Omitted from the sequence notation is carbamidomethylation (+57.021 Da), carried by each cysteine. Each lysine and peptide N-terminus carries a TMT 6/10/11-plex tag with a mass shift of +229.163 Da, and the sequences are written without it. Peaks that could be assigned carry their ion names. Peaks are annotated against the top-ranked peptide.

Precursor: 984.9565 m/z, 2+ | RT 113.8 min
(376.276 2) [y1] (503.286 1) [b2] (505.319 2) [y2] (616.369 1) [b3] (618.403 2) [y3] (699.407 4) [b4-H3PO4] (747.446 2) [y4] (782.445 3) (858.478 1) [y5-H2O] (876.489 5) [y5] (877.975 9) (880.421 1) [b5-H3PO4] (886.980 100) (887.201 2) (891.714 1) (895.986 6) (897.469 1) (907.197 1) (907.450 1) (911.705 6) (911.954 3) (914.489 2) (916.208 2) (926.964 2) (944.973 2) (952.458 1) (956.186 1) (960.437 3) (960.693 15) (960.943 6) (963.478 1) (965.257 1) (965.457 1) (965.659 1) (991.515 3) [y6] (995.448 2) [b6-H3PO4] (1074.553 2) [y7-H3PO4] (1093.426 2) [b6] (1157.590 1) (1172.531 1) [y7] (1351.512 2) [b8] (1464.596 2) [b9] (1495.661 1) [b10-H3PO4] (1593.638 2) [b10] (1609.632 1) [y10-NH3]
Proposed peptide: ICIT[+79.9663]T[+79.9663]DEEIEK [0.99]
Modified residues: phosphorylation on T4 and phosphorylation on T5; Mass error: +0.7 ppm; Intensity explained: 19%; Protein's organism: Plasmodium falciparum; Measured neutral mass: 1967.898 Da; Order not fixed by the main ion series: I1-C2

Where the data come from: Derived from Plasmodium falciparum 3D7. The sample: strain: 3D7 DiCre PP7-HA:loxP; material: schizonts (saponin-lysed parasite pellet); medium: RPMI 1640 with Albumax II in human erythrocytes; extract: SMOAC phosphopeptide enrichment, basic reversed-phase fractionation; tmt channels: vehicle (DMSO) vs rapamycin-induced PP7 disruption, 5 each; fraction: fraction 4. Proteolysis: trypsin. The peptide ions were fragmented by CID; the mass spectrometer was Orbitrap Eclipse.